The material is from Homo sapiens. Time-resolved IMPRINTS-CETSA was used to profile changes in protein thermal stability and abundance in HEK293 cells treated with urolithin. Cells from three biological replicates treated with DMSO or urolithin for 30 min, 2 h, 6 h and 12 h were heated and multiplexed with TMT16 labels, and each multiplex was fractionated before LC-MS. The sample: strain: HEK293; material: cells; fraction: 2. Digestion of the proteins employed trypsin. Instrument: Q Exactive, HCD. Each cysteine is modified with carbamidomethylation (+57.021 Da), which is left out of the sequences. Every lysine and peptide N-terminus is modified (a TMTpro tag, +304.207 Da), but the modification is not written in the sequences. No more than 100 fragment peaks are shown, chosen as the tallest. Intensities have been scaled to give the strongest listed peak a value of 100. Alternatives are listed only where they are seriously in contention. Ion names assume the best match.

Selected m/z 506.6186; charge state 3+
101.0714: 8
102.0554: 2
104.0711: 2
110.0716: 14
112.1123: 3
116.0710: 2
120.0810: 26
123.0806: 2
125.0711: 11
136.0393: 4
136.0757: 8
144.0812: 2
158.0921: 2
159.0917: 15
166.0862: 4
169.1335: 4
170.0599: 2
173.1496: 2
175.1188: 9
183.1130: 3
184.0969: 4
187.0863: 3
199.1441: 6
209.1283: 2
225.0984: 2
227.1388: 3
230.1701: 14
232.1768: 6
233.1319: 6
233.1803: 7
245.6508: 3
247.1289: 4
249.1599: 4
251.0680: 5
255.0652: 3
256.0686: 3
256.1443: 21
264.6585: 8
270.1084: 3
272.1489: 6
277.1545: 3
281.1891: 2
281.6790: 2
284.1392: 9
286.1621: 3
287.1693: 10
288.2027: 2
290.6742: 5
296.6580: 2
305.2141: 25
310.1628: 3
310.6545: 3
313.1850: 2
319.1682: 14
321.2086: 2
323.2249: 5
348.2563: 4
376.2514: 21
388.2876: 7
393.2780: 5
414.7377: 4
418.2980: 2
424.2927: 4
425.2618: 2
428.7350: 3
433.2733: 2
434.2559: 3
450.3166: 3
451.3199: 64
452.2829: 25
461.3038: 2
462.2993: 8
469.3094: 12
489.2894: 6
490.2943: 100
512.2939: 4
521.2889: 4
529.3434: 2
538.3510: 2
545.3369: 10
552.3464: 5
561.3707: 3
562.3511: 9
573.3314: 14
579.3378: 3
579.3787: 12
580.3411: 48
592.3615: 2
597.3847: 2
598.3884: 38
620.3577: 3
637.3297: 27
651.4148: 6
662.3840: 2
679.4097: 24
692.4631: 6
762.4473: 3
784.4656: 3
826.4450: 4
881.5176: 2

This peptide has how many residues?
7 residues long.

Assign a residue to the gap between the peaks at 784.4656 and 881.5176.
Between the peaks lies a gap of 97.0520, matching proline (P), for which the residue mass is 97.0528.

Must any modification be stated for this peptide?
Yes. To report: oxidation on M3.

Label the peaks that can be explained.
y1 (451.3199); y2 (598.3884); y3 (784.4656); y4 (881.5176); b1 (376.2514); b2 (490.2943); b3 (637.3297); b3-CH4SO (573.3314); a1 (348.2563); a2 (462.2993); imm F (120.0810); imm W (159.0917); whole tag (305.2141)

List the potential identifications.
  ANM[Oxidation]PWFK	0.99

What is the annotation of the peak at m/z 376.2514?
The ion observed at m/z 376.2514 is b1. It represents the first residue (A), charge 1+.

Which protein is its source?
Elongation factor 1-alpha 1 (EEF1A1, P68104), residues 206 to 212; it is shared, with other genes numbering 1.

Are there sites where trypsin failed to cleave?
Count: 0.